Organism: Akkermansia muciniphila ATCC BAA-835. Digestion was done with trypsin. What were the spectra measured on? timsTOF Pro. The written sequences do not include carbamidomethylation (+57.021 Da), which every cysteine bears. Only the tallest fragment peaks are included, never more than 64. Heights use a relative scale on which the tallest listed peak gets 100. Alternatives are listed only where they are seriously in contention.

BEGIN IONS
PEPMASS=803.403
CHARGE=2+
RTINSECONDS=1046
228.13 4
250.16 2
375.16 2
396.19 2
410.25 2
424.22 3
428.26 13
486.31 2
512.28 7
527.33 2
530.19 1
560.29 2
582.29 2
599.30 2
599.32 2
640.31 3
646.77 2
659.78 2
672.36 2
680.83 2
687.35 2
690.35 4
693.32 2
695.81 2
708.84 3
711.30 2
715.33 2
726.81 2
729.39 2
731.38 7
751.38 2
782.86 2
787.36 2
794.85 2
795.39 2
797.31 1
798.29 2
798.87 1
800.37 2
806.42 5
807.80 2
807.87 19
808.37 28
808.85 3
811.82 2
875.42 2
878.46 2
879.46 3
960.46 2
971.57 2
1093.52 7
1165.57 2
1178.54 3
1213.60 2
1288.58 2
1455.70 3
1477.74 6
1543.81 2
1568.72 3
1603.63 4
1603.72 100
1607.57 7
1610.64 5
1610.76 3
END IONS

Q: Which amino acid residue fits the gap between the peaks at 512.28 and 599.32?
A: The interval measures 87.04 and matches serine (S), residue mass 87.03.

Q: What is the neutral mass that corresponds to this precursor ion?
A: 1604.791 Da, obtained as 2 × (m/z − 1.00728).

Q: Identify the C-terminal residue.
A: Arginine (R).

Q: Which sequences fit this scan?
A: GAVVNASEFGM[+15.9949]VPGVR [high]

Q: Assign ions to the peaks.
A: y4 (428.26) | b6 (512.28) | y7 (731.38) | y14 (1477.74) | b3 (228.13) | b12 (1178.54) | b5-NH3 (424.22) | y12²⁺ (640.31) | b7 (599.32) | y8 (878.46) | b9 (875.42) | y11 (1165.57) | b7-NH3 (582.29) | y13-H2O²⁺ (680.83) | y5 (527.33) | y4-H2O (410.25)

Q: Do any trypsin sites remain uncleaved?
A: No site was missed.